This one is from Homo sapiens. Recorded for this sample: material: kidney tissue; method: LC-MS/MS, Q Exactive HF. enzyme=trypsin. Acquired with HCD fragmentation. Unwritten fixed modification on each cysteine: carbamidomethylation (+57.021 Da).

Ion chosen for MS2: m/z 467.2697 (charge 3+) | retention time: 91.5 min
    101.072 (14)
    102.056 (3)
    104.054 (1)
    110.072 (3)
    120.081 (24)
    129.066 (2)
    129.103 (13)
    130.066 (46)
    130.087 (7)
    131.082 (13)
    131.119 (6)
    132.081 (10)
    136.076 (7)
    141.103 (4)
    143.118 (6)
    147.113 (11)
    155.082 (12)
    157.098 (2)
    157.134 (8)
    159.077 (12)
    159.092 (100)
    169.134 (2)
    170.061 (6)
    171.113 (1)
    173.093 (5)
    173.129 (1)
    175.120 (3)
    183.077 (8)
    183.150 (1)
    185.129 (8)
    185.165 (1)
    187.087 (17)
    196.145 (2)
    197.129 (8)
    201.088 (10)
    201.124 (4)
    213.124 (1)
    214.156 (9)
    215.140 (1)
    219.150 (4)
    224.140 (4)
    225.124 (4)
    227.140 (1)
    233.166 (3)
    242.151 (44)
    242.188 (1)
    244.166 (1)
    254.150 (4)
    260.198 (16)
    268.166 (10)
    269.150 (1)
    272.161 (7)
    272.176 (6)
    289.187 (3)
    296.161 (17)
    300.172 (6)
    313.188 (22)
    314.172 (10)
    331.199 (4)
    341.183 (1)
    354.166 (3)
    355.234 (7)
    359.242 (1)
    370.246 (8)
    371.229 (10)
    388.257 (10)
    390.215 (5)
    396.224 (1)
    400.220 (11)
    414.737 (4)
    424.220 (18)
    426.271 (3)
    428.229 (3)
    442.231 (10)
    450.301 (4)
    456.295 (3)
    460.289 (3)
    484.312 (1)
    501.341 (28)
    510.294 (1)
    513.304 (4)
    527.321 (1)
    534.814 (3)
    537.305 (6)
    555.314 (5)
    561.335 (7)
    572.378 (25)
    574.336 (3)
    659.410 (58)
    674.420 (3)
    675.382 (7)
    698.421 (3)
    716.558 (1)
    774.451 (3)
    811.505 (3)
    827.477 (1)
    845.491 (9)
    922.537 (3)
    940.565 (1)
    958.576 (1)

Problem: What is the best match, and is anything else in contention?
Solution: EALQLWSALQLK, 99%

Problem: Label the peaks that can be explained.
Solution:
159.092	imm. W
659.410	y6
242.151	internal-LQ
501.341	y4
572.378	y5
313.188	internal-ALQ
424.220	b4-H2O
296.161	b3-H2O
260.198	y2
101.072	imm. Q
129.103	y1-H2O
131.082	internal-SA-CO
159.077	internal-SA
147.113	y1
400.220	internal-SALQ
388.257	y3
201.088	b2
371.229	y3-NH3
314.172	b3
442.231	b4
845.491	y7
214.156	internal-LQ-CO
370.246	y3-H2O
157.134	internal-AL-CO
185.129	internal-AL
183.077	b2-H2O
272.161	internal-SAL
355.234	internal-LQL
130.087	y1-NH3
272.176	internal-LW-CO
537.305	b5-H2O
300.172	internal-LW
555.314	b5
173.093	a2
254.150	internal-SAL-H2O
414.737	y7-NH3²⁺
102.056	a1
428.229	internal-QLW
534.814	y9-H2O²⁺
426.271	internal-ALQL
242.188	y2-H2O
827.477	y7-H2O
527.321	a5
958.576	y8
940.565	y8-H2O
484.312	y4-NH3

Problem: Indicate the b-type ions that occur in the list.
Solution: b2, b3, b4 and b5.

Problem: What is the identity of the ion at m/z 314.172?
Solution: That's b3 at m/z 314.172, in other words the first 3 residues (EAL), charge 1+.